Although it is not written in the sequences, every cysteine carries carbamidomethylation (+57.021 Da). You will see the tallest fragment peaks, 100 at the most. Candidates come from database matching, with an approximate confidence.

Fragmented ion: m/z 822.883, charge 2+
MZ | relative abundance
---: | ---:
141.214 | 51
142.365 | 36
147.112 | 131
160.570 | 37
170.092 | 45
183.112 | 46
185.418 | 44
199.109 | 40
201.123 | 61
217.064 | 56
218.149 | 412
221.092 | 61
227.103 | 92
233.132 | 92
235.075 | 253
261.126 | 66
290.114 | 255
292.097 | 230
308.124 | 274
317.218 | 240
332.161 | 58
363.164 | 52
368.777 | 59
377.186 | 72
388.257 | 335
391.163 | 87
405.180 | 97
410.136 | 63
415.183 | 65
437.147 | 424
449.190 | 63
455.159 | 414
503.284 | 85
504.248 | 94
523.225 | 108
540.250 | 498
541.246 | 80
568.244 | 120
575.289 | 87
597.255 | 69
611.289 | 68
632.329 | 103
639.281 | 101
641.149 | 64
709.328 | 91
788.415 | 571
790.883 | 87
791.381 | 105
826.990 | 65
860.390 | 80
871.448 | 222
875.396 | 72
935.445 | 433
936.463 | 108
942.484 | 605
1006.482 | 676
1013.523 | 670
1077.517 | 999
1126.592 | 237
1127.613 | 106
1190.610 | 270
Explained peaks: y1+ at 147.112, y2+ at 218.149, y3+ at 317.218, y4+ at 388.257, y5+ at 503.284, y6+ at 632.329, y8+ at 788.415, y9+ at 935.445, y10+ at 1006.482, y11+ at 1077.517, y12+ at 1190.610, b2+ at 221.092, b3+ at 308.124, b4+ at 455.159, b5+ at 568.244, b6+ at 639.281, y2-NH3+ at 201.123, y9-CH4SO+ at 871.448, y10-CH4SO+ at 942.484, y11-CH4SO+ at 1013.523, b3-H2O+ at 290.114, b4-CH4SO+ at 391.163, b4-H2O+ at 437.147, b5-CH4SO+ at 504.248, a5+ at 540.250, a6+ at 611.289, precursor-CH4SO++ at 790.883, int SM[+15.9949]-H2O at 217.064, int M[+15.9949]I-CO at 233.132, int SM[+15.9949] at 235.075, int M[+15.9949]I at 261.126, int GSM[+15.9949] at 292.097, int M[+15.9949]IA at 332.161, int GSM[+15.9949]I at 405.180, int VEDA at 415.183, precursor-CH4SO++ M+1 at 791.381
Sequence: YGSM[+15.9949]IAAM[+15.9949]GVEDAVAK (50%) / YGSM[+15.9949]LAAM[+15.9949]GVEDAVAK (50%)
Leucine and isoleucine cannot be told apart here.
Precursor neutral mass: 1643.751 Da

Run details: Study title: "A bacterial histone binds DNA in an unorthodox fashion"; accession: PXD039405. Proteolysis was carried out with trypsin. Peptides were fragmented with HCD.